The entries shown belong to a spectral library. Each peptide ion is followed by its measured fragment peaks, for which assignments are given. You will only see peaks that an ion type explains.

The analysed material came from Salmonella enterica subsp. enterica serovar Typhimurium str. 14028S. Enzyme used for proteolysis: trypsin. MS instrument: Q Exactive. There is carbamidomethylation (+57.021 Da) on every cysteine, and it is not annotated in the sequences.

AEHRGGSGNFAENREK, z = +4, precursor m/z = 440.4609
129.103 31 y1-H2O
130.086 19 y1-NH3
173.093 158 a2
201.088 43 b2
247.627 20 b4++
273.654 29 y4++
329.171 14 y5-H2O++
373.696 50 y6++
376.676 37 b8++
435.959 35 parent-H2O++++
447.230 49 y7++
494.245 10 b4
498.224 31 b10-H2O++
546.299 190 y4
657.336 93 y5-H2O
658.320 61 y5-NH3
675.341 453 y5
728.374 30 y6-H2O
729.355 40 y6-NH3
746.379 267 y6
838.396 82 a9
866.391 999 b9
893.440 47 y7
985.458 158 a10
1013.457 236 b10
1541.738 77 y14-NH3
1558.750 643 y14
1670.767 97 y15-NH3
1687.795 246 y15
1758.831 358 parent
Match probability: 0.99

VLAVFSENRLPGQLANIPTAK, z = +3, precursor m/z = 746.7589
171.113 14 int. AV
185.129 19 int. LA
185.165 172 a2
213.160 236 b2
218.150 22 y2
283.140 18 int. PGQ
284.197 236 b3
299.171 12 int. GQL
318.181 15 int. AVF
355.271 50 a4
383.265 26 b4
398.240 27 y4-H2O
416.251 252 y4
431.263 19 int. LAVF
529.334 29 y5
555.318 12 y11++
581.306 13 int. PGQLAN
643.374 43 y6
714.418 49 y7
811.461 47 y15++
827.497 16 y8
928.505 22 y17++
1005.058 16 y19-NH3++
1016.554 19 b9
1109.636 85 y11
1222.700 16 y12
1265.702 16 b12-H2O
1266.685 18 b12-NH3
1492.871 76 y14
1691.910 43 b16-H2O
1708.939 458 y16
1837.992 55 y17-H2O
1856.002 999 y17
1955.067 313 y18
2026.109 718 y19
2139.211 54 y20
Match probability: 0.99